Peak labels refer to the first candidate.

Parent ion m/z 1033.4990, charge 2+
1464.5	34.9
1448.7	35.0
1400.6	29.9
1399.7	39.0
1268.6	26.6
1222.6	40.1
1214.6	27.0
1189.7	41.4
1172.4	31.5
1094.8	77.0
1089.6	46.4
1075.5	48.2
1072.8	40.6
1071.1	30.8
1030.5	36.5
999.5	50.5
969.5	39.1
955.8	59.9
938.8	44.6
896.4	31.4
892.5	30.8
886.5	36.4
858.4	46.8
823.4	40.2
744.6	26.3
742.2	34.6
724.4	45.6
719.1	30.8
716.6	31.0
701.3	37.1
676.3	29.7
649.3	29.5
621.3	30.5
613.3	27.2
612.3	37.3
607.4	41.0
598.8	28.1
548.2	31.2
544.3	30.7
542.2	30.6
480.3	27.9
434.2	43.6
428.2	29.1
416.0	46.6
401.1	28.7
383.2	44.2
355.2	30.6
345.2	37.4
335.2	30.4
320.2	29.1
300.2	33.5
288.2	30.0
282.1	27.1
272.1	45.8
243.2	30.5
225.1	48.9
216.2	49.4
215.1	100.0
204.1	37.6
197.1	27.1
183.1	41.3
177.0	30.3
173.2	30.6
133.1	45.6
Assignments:
ion	m/z
y1 +N	133.1
y2 +A	204.1
y11^2+	598.8
b2 +EI	243.2
b3 +G	300.2
b4 +T	401.1
b7 +PII	724.4
b12	1399.7
y7-H2O	649.3
b2-H2O	225.1
b3-H2O	282.1
b4-H2O	383.2
b5-H2O	480.3
b11-H2O	1268.6
a2	215.1
a3	272.1
b12 M+1	1400.6
Rank 1: EIGTPIIM[Oxidation]HDYLTGGFTAN 0.99
Modifications: oxidation on M8
Chemical formula: C92H140N22O30S
Theoretical neutral mass: 2064.9826 Da
Error: +0.4 ppm
Matched intensity: 28%
Bond coverage: 8 of 18
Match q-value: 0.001
Termini: one end was not made by the enzyme
Order not fixed by the main ion series: E1-I2, P5-I7, H9-L12, T13-T17

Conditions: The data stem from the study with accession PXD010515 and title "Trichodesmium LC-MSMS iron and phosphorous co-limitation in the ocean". The specimen is from Trichodesmium erythraeum IMS101. Sample conditions: strain: IMS101. For digestion, trypsin was used. The experiment used Orbitrap Fusion as its mass spectrometer. The fragment scans are low resolution (about ±0.5 m/z).